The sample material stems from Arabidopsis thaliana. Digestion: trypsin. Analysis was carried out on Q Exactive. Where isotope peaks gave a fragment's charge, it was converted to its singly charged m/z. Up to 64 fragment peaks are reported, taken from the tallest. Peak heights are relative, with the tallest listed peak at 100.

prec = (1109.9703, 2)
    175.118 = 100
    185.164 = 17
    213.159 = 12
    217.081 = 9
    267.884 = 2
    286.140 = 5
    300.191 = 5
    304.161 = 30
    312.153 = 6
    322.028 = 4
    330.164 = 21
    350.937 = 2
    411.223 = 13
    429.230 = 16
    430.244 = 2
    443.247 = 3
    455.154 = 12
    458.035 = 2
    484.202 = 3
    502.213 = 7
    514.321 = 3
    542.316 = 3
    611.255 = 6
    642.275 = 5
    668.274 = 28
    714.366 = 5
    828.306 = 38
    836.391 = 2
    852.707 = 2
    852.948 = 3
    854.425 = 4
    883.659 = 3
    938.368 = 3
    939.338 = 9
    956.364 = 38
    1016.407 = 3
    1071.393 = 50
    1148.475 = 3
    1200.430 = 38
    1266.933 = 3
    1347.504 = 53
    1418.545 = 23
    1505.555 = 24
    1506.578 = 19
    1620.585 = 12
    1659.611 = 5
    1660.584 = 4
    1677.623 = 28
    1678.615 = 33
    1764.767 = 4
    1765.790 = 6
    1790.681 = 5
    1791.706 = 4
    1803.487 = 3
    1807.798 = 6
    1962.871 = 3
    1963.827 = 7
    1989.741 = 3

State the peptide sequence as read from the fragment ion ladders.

Precursor record: m/z 1109.9703 | charge 2+ | neutral mass 2217.926 Da.

y series, read from the C-terminus, beginning at water plus a proton (19.018):
y1 175.118: +156.100 = R
y2 304.161: +129.043 = E
y3 455.154: +150.993 = C(+47.98)
y4 611.255: +156.101 = R
y5 668.274: +57.019 = G
y6 828.306: +160.032 = C(+57.02)
y7 956.364: +128.058 = Q
y8 1071.393: +115.029 = D
y9 1200.430: +129.037 = E
y10 1347.504: +147.074 = F
y11 1418.545: +71.041 = A
y13 1620.585: +202.040 = a gap that fits D + S (order open)
y14 1677.623: +57.038 = G
Step from the final y ion to the whole peptide (MH+): 541.31 = unidentified residues

b series, N-terminal residue first, counted from a proton (1.007):
b2 213.159: +212.152 = a gap that fits L/I + V (order open)
b3 300.191: +87.032 = S
b4 429.230: +129.039 = E
b5 542.316: +113.086 = L/I
b7 714.366: +172.050 = a gap that fits D + G (order open)
b? 1764.767: +1050.401 = unidentified residues
Spacing between the final b ion and MH+ minus water: 436.16 = unidentified residues

Joining the ladders at b 714.366 and y 1620.585: 115.01 = D
Joining the ladders at b 714.366 and y 1418.545: 87.03 = S

From these steps alone: [gap 212.152]SELGDSAFEDQC[+57.0215]GRC[+47.9847]ER. Mass does not tell L from I, so L stands for either.

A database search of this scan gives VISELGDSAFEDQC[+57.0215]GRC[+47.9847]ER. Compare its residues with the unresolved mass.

212.152: VI, 212.152 by calculation
Calculated mass 2217.927 Da; observed 2217.926 Da.

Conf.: highly likely, 90%
Annotation:
175.118 → y1 +R
304.161 → y2 +E
455.154 → y3 +C[+47.9847]
611.255 → y4 +R
668.274 → y5 +G
828.306 → y6 +C[+57.0215]
956.364 → y7 +Q
1071.393 → y8 +D
1200.430 → y9 +E
1347.504 → y10 +F
1418.545 → y11 +A
1505.555 → y12 +S
1620.585 → y13 +D
1677.623 → y14 +G
1790.681 → y15 +L
213.159 → b2 +VI
300.191 → b3 +S
429.230 → b4 +E
542.316 → b5 +L
714.366 → b7 +GD
1764.767 → b16
938.368 → y7-H2O
939.338 → y7-NH3
1659.611 → y14-H2O
1660.584 → y14-NH3
1989.741 → y17-NH3
411.223 → b4-H2O
854.425 → b9-H2O
185.164 → a2
514.321 → a5
217.081 → internal SE
286.140 → internal LGD
312.153 → internal ISE-H2O
330.164 → internal ISE
443.247 → internal ISEL
1678.615 → y14 13C